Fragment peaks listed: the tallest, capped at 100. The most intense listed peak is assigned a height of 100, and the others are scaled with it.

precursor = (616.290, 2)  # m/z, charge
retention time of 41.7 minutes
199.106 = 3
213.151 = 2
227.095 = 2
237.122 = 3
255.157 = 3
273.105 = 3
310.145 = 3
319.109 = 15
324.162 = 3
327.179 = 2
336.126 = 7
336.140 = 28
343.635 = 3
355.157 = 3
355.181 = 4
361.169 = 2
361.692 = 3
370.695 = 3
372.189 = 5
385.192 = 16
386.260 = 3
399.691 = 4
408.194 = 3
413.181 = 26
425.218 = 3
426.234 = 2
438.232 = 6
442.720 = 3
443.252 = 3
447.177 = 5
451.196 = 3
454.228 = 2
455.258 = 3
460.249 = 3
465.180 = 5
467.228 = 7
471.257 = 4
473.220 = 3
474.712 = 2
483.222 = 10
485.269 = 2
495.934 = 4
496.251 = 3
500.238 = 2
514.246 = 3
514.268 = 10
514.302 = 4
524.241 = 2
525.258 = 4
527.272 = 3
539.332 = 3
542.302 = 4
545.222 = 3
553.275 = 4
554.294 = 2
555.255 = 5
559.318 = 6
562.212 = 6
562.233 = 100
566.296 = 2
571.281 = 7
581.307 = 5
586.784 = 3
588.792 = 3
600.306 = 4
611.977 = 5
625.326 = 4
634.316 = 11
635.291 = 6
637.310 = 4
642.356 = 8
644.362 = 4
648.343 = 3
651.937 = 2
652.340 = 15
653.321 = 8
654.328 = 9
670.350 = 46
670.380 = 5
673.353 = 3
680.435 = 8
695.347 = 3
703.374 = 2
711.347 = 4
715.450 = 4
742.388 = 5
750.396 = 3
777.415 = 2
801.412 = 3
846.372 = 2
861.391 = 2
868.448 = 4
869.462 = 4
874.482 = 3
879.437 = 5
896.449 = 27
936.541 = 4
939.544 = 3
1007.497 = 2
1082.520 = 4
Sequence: AQVSQGVPEWM
How sure: 99%
PTMs: none
Formula: C54H82N14O17S
Explained intensity: 49%
Backbone bonds with an ion: 7 of 10
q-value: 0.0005
From protein: Ketoacyl reductase hetN (hetN, A0A0H3C620)
Residues: 199-209
Observed mass: 1230.565 Da
Termini: one end was not made by the enzyme
Residues the ladder does not order: A1-S4
Peak annotations:
336.14,y2
372.19,internal VSQG
413.18,internal PEW
447.18,y3-18
465.18,y3
496.25,b5-18
514.27,b5
553.28,b6-18
562.23,y4
571.28,b6
642.36,a7
652.34,b7-18
653.32,b7-17
670.35,b7
846.37,y7
868.45,a9
879.44,b9-17
896.45,b9
1082.52,b10

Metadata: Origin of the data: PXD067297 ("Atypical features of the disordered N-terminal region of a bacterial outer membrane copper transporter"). The sample comes from Caulobacter vibrioides NA1000. Recorded for this sample: strain: NA1000; medium: PYE. Digested with trypsin. Instrument of acquisition: timsTOF Pro.